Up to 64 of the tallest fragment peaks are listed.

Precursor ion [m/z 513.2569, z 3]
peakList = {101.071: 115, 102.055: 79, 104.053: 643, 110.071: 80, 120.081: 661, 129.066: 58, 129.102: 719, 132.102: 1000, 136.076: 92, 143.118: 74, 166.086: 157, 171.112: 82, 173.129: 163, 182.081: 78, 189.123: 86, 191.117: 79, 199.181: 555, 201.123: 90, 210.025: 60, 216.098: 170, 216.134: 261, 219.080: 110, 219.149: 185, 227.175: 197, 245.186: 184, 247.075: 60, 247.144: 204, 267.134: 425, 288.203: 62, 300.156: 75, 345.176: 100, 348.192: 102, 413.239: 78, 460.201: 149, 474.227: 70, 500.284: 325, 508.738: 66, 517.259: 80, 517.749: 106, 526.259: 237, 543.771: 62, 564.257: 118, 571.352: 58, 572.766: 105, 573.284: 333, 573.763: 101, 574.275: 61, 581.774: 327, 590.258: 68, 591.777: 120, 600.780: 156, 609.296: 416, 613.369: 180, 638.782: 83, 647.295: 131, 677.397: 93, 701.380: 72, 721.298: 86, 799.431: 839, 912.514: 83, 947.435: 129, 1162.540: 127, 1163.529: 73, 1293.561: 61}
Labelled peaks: 132.102 (y1 +L), 245.186 (y2 +I), 216.134 (b2 +SK), 345.176 (b3 +E), 460.201 (b4 +D), 573.284 (b5 +L), 701.380 (b6 +K), 947.435 (b8 +DM), 474.227 (b8^2), 517.749 (b9^2 +S), 1162.540 (b10 +Q), 581.774 (b10^2), 1293.561 (b11 +M), 647.295 (b11^2), 227.175 (y2-H2O), 508.738 (b9-H2O^2), 572.766 (b10-H2O^2), 638.782 (b11-NH3^2), 101.071 (Q immonium), 102.055 (E immonium), 104.053 (M immonium)
Leading candidate: SKEDLKDMSQMIL, probability 99%
PTMs: none | Chemical formula: C64H112N16O23S2 | Mass error: -2.5 ppm | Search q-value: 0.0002 | Source protein: Protein-arginine deiminase type-2 (PADI2, Q9Y2J8) | Position in protein: 174-186 | Organism: Homo sapiens | Precursor neutral mass: 1536.749 Da | Stretches of unproven order: S1-K2, D7-M8

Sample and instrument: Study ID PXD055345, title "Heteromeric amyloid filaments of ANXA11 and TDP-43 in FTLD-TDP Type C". Taxon: Homo sapiens. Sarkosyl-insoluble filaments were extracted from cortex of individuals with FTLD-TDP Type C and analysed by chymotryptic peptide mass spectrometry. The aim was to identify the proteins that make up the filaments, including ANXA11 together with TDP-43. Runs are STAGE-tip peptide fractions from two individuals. Conditions of this sample: material: prefrontal cortex, sarkosyl-insoluble filament extract; clinical group: FTLD-TDP type C; extract: sarkosyl-insoluble, chymotrypsin digest; fraction: 3. Enzyme used for proteolysis: chymotrypsin. The instrument was Q Exactive Plus, and the fragmentation method was HCD.